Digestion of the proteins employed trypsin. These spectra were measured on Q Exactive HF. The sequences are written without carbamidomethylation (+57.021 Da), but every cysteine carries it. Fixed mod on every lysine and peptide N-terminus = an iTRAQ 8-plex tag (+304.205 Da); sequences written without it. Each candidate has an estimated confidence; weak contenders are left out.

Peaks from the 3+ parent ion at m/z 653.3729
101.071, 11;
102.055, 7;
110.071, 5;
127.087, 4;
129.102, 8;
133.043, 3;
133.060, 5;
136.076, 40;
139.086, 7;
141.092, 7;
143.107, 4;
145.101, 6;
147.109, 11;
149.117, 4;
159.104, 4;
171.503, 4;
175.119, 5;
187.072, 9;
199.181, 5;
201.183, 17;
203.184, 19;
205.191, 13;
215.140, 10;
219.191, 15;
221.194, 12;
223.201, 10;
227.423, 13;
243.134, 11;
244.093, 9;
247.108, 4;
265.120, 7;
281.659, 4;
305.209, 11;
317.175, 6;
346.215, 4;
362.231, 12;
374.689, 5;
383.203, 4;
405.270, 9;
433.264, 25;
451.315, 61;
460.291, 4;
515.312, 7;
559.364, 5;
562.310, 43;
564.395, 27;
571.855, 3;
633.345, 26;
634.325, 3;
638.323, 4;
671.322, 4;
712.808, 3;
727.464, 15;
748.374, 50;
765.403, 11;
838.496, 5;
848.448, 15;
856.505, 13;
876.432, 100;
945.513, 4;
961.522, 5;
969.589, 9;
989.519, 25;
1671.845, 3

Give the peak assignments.
101.071 imm(Q), 102.055 imm(E), 136.076 imm(Y), 187.072 int AD, 215.140 int IE-CO, 243.134 int IE, 244.093 int DQ, 305.209 tag ion, 362.231 b1, 405.270 a2, 433.264 b2, 451.315 y1, 562.310 b3, 564.395 y2, 633.345 b4, 727.464 y3, 748.374 b5, 838.496 y4-H2O, 856.505 y4, 876.432 b6, 961.522 a7, 969.589 y5, 989.519 b7

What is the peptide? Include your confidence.
GAEADQIIEYLK 99%

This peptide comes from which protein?
Aminoacyl tRNA synthetase complex interacting multifunctional protein 1 (AIMP1, A0A452F8F4), residues 55 to 66 (not unique: other genes encoding it, 3).

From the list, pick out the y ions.
y1, y2, y3, y4 and y5.